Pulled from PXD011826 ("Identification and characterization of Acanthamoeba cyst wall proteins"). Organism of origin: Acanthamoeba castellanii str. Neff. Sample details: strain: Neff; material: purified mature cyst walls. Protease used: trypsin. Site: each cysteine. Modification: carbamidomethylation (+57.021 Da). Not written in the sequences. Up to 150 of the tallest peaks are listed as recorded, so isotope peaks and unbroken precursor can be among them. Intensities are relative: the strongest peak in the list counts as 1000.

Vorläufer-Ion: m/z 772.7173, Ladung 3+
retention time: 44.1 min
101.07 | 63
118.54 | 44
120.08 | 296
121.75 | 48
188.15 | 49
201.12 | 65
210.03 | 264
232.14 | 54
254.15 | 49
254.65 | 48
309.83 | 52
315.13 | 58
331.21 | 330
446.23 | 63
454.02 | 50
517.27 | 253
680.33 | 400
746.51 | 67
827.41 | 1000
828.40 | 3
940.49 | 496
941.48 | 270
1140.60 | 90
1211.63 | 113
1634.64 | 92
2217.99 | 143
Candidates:
- DAQGCYPISIASIIFYADVGR, 0.99
Monoisotopic mass: 2315.1256 Da
Mass error: +1.9 ppm
Bonds covered: 10 of 20
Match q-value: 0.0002
Species: Acanthamoeba castellanii
Residues whose order the peaks leave open: D1-Q3, G4-I10, S12-I13, G20-R21
What each peak is:
- 827.41: y7
- 940.49: y8
- 680.33: y6
- 331.21: y3
- 120.08: immonium F
- 517.27: y5
- 1211.63: y11
- 1140.60: y10
- 201.12: int IS
- 446.23: y4
- 101.07: immonium Q
- 315.13: b3
- 232.14: y2
- 828.40: y7 iso1